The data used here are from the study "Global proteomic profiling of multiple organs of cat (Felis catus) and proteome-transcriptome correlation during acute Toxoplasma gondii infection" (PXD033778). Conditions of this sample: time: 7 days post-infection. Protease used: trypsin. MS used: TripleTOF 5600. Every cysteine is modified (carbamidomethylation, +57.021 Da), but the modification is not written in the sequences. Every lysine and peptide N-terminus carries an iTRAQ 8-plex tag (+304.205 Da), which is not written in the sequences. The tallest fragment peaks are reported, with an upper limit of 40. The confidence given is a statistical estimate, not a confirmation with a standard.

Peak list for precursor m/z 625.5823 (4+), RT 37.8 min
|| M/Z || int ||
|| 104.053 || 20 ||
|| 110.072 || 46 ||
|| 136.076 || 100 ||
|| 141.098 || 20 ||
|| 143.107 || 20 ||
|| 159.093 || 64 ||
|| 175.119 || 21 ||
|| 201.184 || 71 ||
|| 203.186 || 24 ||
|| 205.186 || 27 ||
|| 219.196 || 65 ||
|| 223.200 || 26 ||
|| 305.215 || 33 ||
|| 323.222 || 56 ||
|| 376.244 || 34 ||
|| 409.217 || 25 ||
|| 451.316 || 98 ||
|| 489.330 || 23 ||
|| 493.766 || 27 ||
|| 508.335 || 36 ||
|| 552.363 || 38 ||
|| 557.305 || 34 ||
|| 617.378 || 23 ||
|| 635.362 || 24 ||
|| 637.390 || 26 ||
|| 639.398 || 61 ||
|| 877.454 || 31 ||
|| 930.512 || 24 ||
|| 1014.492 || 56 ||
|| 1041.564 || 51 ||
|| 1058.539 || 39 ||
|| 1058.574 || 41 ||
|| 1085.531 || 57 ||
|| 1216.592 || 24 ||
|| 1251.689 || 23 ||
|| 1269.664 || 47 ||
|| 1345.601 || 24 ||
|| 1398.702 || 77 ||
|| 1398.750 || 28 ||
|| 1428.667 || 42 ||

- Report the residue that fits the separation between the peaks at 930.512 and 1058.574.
  Observed difference: 128.062. Matching residue: glutamine (Q). Residue mass: 128.059.

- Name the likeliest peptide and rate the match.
  DHPYIQYNVLWEEGK - almost certain

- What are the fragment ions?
  Imm-Y = 136.08; Imm-W = 159.09; Imm-H = 110.07; b6 = 1058.57; b2 = 557.31; cleaved tag = 305.22; y3 = 637.39; b4(2+) = 409.22; b5 = 930.51